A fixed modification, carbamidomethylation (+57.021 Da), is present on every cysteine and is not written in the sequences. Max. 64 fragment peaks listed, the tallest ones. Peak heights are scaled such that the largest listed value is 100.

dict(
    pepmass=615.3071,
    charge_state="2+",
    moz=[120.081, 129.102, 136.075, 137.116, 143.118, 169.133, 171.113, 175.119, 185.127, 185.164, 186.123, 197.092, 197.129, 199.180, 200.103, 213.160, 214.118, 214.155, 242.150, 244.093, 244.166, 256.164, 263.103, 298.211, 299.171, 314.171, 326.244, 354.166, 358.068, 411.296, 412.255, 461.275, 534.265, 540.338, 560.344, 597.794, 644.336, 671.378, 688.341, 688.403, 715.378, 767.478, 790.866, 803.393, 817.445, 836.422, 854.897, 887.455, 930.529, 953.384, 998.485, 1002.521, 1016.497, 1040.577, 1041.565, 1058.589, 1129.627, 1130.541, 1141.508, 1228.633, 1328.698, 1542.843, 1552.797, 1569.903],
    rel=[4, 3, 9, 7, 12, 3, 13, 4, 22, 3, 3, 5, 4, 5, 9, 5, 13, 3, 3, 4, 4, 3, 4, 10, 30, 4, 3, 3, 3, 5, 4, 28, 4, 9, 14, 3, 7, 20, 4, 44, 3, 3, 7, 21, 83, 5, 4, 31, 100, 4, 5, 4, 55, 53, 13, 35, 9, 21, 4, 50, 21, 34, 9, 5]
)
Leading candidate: VNEDTMELIR(+10), 0.98
Precursor mass error: -0.0 ppm
Share of listed intensity explained: 22%
Backbone bonds with an ion: 8 of 9
Observed mass: 1228.600 Da
Explained peaks:
y8+: 1016.50
y7+: 887.46
y1+: 185.13
y9+: 1130.54
y5+: 671.38
b2+: 214.12
y2+: 298.21
y4+: 540.34
b2-NH3+: 197.09
y3+: 411.30
y8-H2O+: 998.49
a2+: 186.12

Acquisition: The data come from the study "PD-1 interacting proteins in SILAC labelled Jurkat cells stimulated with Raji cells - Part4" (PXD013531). Species sampled: Homo sapiens. The study identifies proteins that interact with PD-1 in Jurkat T cells expressing Twin-Strep-tagged PD-1 after contact with SILAC heavy-labelled Raji B cells, expressing or lacking PD-L1, that present the superantigen SEE. Cells were analysed before stimulation and after 2 min of stimulation, in three independent replicates. Jurkat-PD-1-OST cells mixed with SILAC heavy (Lys8/Arg10) Raji cells plus SEE, lysed in n-dodecyl-β-maltoside, Strep-Tactin affinity purification, trypsin digestion; Orbitrap Fusion Lumos HCD data-dependent acquisition. Recorded for this sample: strain: Jurkat T cells with heavy-labelled Raji B cells; material: PD-1-OST affinity-purified complexes from cell lysate; extract: Strep-Tactin affinity purification. The enzyme used for digestion was trypsin. Acquisition was done on Orbitrap Fusion Lumos. Where isotope peaks gave a fragment's charge, it was converted to its singly charged m/z.